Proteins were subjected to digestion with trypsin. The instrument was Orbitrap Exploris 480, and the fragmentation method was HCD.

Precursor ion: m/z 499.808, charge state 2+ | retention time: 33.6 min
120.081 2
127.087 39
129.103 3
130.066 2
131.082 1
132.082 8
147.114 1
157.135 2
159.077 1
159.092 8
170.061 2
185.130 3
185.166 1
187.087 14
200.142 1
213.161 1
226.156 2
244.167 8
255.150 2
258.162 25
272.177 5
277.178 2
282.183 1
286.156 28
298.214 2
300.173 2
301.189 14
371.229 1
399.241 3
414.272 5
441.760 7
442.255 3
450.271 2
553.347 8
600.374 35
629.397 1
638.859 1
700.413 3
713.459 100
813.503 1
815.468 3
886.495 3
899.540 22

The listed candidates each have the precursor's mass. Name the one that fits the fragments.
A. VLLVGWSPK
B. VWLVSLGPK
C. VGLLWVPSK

Option: B; peptide: VWLVSLGPK.

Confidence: almost certain, 99%
Marked peaks: y1 (147.114); y2 (244.167); y3 (301.189); y4 (414.272); y6 (600.374); y7 (713.459); y8 (899.540); y8++ (450.271); b2 (286.156); b3 (399.241); y1-H2O (129.103); y2-H2O (226.156); y8-NH3++ (441.760); a2 (258.162); int LV-CO (185.166); int LV (213.161); int WL-CO (272.177); int WL (300.173); imm W (159.092)
Further peaks fit a co-eluting peptide: LAIFPIAPR (2+, m/z 499.32): b2 (185.130); b3 (298.214); y5 (553.347); y6 (700.413); y7 (813.503)